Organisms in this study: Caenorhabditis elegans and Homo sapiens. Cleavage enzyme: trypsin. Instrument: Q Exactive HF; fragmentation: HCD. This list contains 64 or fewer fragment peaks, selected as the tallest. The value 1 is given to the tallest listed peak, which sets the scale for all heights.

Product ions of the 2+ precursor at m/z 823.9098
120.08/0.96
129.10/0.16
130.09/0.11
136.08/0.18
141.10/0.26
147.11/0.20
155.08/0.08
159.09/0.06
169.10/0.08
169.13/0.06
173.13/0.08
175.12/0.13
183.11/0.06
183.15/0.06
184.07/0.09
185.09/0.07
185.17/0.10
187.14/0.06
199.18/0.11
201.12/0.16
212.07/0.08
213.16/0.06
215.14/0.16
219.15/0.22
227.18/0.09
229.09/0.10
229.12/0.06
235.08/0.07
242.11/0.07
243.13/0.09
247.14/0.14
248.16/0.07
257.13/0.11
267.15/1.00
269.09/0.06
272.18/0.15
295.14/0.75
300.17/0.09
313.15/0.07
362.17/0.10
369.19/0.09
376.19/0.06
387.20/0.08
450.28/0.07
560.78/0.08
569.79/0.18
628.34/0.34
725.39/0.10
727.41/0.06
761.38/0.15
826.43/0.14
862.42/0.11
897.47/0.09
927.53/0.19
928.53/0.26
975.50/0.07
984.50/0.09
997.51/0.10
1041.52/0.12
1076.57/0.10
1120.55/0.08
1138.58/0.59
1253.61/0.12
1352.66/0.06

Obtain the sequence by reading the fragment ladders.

For the precursor at m/z 823.9098 in charge state 2+, the neutral mass is 1645.805 Da.

Series: y; read from: C-terminus; start: water plus a proton (19.018):
y1 147.11: +128.09 = K
y2 248.16: +101.05 = T
y? 725.39: +477.23 = a gap, not read here
y? 826.43: +101.04 = T
y? 897.47: +71.04 = A
y? 984.50: +87.03 = S
y? 1041.52: +57.02 = G
y? 1138.58: +97.06 = P
y? 1253.61: +115.03 = D
y? 1352.66: +99.05 = V
MH+ exceeds the last y ion by 294.15, corresponding to a mass that would fit F + F

These singly charged ions give only part of the sequence: [gap 294.15]VDPGSAT[gap 477.23]TK.

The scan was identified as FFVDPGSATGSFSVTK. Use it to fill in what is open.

294.15 Da is FF, whose residues add up to 294.137.
477.23 Da is GSFSV, whose residues add up to 477.222.
The whole peptide comes to 1645.799 Da, against 1645.805 measured.

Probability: 0.99
Peak annotations: 120.08 is F immonium, 129.10 is y1-H2O, 130.09 is y1-NH3, 147.11 is y1, 155.08 is internal PG, 173.13 is internal VT-CO, 183.11 is internal VT-H2O, 201.12 is internal VT, 219.15 is internal FV-CO, 242.11 is internal PGS, 247.14 is internal FV, 248.16 is y2, 267.15 is a2, 295.14 is b2, 313.15 is internal PGSA, 362.17 is internal FVD, 560.78 is y12-H2O^2, 569.79 is y12^2, 725.39 is y7, 826.43 is y8, 897.47 is y9, 984.50 is y10, 1041.52 is y11, 1120.55 is y12-H2O, 1138.58 is y12, 1253.61 is y13, 1352.66 is y14